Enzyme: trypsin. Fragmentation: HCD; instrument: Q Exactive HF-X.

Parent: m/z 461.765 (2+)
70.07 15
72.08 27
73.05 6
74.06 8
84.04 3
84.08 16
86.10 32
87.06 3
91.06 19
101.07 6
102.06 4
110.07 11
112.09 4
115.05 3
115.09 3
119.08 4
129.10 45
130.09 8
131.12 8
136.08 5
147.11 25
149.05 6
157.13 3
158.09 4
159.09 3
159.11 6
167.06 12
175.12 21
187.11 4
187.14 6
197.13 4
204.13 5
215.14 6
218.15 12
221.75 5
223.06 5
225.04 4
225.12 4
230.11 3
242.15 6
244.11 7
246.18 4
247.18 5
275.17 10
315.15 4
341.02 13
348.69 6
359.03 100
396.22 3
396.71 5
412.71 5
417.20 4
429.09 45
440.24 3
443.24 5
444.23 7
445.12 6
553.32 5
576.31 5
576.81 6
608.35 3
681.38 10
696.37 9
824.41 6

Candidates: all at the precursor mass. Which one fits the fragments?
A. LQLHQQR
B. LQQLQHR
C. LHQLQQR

The answer is LQQLQHR, option B. A count of matched b and y ions gives 3 for A, 5 for B and 1 for C.

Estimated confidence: probable
Annotation: 175.12 (y1) | 440.24 (y3) | 553.32 (y4) | 681.38 (y5) | 242.15 (b2) | 158.09 (y1-NH3) | 396.71 (y6-NH3(2+)) | 225.12 (b2-NH3) | 84.04 (imm(Q-NH3)) | 86.10 (imm(L/I)) | 101.07 (imm(Q)) | 110.07 (imm(H)) | 112.09 (imm(R-NH3))